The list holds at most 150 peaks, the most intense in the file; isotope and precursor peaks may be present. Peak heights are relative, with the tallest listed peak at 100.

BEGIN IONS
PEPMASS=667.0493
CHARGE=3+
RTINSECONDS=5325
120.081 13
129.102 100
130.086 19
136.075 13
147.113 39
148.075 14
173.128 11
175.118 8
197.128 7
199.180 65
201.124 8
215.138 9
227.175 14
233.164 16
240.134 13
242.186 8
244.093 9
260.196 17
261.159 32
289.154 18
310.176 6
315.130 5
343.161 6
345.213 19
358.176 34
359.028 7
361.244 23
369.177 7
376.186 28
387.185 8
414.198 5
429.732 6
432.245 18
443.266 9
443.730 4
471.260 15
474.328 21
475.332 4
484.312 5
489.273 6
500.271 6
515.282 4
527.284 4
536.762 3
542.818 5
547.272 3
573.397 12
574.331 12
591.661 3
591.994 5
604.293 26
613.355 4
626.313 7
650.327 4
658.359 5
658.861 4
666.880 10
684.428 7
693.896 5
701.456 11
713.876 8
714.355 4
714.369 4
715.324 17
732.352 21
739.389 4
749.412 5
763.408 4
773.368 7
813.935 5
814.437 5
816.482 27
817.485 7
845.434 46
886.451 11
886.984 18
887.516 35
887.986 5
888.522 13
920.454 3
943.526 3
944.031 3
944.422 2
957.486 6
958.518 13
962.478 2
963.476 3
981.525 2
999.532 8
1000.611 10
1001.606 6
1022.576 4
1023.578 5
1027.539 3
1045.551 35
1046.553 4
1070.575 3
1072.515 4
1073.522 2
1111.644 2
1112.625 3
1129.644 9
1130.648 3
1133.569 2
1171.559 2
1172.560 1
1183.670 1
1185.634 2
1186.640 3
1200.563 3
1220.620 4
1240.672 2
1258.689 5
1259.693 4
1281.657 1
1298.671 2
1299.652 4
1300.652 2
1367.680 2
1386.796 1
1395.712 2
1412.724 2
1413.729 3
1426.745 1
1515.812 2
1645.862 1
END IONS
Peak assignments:
* 129.102 = y1-H2O+
* 130.086 = y1-NH3+
* 147.113 = y1+
* 199.180 = a2+
* 227.175 = b2+
* 242.186 = y2-H2O+
* 260.196 = y2+
* 315.130 = int ADQ
* 343.161 = int DQV
* 361.244 = y3+
* 369.177 = int KEE-H2O
* 387.185 = int KEE
* 414.198 = int ADQV
* 474.328 = y4+
* 475.332 = y4+ isotope
* 484.312 = b4+
* 500.271 = b8++
* 515.282 = int KEEK
* 573.397 = y5+
* 591.661 = y15+++
* 591.994 = y15+++ isotope
* 613.355 = b5+
* 684.428 = y6-NH3+
* 693.896 = y12++
* 701.456 = y6+
* 713.876 = b12++
* 749.412 = y13-H2O++
* 763.408 = b13++
* 813.935 = y14-H2O++
* 814.437 = y14-H2O++ isotope
* 816.482 = y7+
* 817.485 = y7+ isotope
* 886.984 = y15++
* 887.516 = y8+
* 888.522 = y8+ isotope
* 943.526 = y16++
* 944.031 = y16++ isotope
* 981.525 = b8-H2O+
* 999.532 = b8+
* 1000.611 = y9+
* 1001.606 = y9+ isotope
* 1111.644 = y10-H2O+
* 1112.625 = b9+
* 1129.644 = y10+
* 1130.648 = y10+ isotope
* 1240.672 = y11-H2O+
* 1258.689 = y11+
* 1259.693 = y11+ isotope
* 1281.657 = b11-NH3+
* 1298.671 = b11+
* 1426.745 = b12+
* 1515.812 = y13+
Best hit: LLKEEKEELADQVLTLK
Confidence in the match: 99%
Other possibilities: none
Modifications: none | Molecular formula: C89H155N21O30 | Monoisotopic mass: 1998.1249 Da | Bonds covered: 15 of 16 | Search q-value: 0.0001

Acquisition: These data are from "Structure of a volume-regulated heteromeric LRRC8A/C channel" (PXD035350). The study covers Homo sapiens and Mus musculus. Protease: trypsin. The measurements were made on Orbitrap Exploris 480.